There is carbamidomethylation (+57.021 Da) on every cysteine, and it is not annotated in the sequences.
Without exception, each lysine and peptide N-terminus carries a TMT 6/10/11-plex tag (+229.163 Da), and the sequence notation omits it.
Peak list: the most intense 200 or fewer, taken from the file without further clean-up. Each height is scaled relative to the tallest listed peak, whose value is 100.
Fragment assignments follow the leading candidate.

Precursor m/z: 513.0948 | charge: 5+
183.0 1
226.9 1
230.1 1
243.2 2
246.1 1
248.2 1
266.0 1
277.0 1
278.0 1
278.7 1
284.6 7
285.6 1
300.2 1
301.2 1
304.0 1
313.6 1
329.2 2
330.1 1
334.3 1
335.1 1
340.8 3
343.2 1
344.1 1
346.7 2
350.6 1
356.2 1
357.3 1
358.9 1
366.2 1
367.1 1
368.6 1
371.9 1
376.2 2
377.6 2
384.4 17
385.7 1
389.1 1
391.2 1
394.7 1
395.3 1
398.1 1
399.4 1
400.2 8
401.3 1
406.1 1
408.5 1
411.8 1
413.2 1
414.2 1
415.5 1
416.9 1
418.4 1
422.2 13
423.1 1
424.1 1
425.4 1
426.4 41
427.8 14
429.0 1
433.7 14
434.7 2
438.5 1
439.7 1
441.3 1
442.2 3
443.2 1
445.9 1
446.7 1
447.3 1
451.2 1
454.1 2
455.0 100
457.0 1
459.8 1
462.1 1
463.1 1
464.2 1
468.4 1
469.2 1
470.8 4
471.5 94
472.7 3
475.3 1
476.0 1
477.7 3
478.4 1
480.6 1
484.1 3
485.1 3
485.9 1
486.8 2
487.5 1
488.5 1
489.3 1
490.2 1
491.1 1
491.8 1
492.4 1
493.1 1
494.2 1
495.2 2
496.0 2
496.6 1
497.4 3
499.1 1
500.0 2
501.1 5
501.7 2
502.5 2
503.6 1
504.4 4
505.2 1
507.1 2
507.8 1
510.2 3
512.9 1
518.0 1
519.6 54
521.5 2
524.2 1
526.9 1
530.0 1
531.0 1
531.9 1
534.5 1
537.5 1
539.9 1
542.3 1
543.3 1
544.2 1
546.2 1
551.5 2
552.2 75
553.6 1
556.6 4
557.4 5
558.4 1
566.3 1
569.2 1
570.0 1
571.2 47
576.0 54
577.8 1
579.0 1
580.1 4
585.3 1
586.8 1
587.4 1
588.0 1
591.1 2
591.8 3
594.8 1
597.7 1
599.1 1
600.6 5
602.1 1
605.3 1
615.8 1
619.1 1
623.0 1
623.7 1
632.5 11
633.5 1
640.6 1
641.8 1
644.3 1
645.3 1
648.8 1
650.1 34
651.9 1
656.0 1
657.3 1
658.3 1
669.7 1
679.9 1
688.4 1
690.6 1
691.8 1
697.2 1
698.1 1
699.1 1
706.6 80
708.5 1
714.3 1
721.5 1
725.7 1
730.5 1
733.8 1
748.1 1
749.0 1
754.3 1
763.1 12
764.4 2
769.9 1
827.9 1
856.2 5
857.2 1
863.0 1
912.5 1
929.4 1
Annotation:
- 426.4: y6 2+
- 519.6: y8 2+ +EG
- 576.0: y9 2+ +L
- 632.5: y10 2+ +L
- 422.2: y10 3+
- 484.1: y12 3+ +SV
- 600.6: b9 2+
- 650.1: b10 2+ +V
- 706.6: b11 2+ +L
- 763.1: b12 2+ +L
- 856.2: b14 2+ +EG
- 455.0: y7 2+ or y11 3+
Top hit: NSDRTPLVSVLLEGPPHSGK (99%)
Mods: only the fixed ones
Calculated mass: 2560.4379 Da
Mass error: -0.1 ppm
Intensity explained: 49%
Backbone bonds with an ion: 6 of 19
Taxon: Mus musculus
Measured neutral mass: 2560.438 Da
Order not fixed by the main ion series: N1-V8, E13-G14, P15-K20

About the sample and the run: Organism of origin: Mus musculus. The digestion used trypsin. The technique used to fragment the peptides was CID. Fragment m/z values are accurate only to about 0.5.